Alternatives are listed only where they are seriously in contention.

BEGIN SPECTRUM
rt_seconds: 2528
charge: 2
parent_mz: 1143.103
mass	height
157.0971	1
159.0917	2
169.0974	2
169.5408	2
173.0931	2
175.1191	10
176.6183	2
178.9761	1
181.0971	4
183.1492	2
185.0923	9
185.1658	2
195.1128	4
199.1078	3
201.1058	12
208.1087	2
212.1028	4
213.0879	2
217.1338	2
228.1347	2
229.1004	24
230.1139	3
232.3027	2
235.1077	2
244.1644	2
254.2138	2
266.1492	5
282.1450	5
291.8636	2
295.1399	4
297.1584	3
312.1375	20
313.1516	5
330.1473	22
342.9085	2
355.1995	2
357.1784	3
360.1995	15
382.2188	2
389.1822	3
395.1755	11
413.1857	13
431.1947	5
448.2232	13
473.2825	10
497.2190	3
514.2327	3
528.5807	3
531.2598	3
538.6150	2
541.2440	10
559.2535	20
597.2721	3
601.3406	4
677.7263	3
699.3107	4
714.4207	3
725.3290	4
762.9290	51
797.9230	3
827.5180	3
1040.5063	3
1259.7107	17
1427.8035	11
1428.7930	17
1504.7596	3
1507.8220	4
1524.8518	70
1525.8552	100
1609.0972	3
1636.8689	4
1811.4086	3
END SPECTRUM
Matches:
  TTPMTTQPPAPTFSLLQIGQR, probability 0.99
Modifications: none | Theoretical neutral mass: 2284.1886 Da | Bond coverage: 10 of 20 | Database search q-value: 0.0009 | Precursor neutral mass: 2284.191 Da | Order taken from the database: T1-M4, T5-Q7, P9-A10, P11-S14, G19-Q20
Peak annotations: y1 at 175.12, b2-H2O at 185.09, internal PPA at 266.15, b3-H2O at 282.15, internal TPM-H2O at 312.14, internal TPM at 330.15, y3 at 360.20, b4-H2O at 413.19, b4 at 431.19, y4 at 473.28, b5-H2O at 514.23, internal PMTTQ at 559.25, y5 at 601.34, y6 at 714.42, y14++ at 762.93, y7 at 827.52, y11 at 1259.71, y13 at 1427.80, y14-NH3 at 1507.82, y14 at 1524.85, y14 isotope at 1525.86

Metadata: Cleaved with trypsin. Instrument: Q Exactive; fragmentation: HCD.